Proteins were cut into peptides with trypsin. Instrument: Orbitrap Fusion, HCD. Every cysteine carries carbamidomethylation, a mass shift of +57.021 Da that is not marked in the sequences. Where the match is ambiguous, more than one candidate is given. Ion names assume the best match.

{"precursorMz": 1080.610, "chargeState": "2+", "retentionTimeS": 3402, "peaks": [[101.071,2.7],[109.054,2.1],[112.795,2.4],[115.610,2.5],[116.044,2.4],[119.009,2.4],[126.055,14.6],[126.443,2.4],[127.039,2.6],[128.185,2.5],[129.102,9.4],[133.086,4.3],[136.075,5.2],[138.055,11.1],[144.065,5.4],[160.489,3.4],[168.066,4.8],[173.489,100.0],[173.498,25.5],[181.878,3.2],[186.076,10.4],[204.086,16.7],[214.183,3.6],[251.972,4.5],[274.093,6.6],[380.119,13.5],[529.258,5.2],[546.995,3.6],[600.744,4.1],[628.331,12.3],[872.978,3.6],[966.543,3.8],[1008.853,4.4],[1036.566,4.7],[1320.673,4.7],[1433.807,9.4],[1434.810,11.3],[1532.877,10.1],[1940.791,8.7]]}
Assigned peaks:
1036.566,y_9
1433.807,y_13
1532.877,y_14
966.543,y_18++
529.258,b_5
628.331,b_6
129.102,y_1-H2O
101.071,Q immonium
1434.810,y_13 iso1
Proposed sequence: IDGDKVVGVQLADRIVTFSK
Reliability: 0.90
Theoretical neutral mass: 2159.1950 Da; Explained intensity: 20%; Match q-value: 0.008; Precursor neutral mass: 2159.205 Da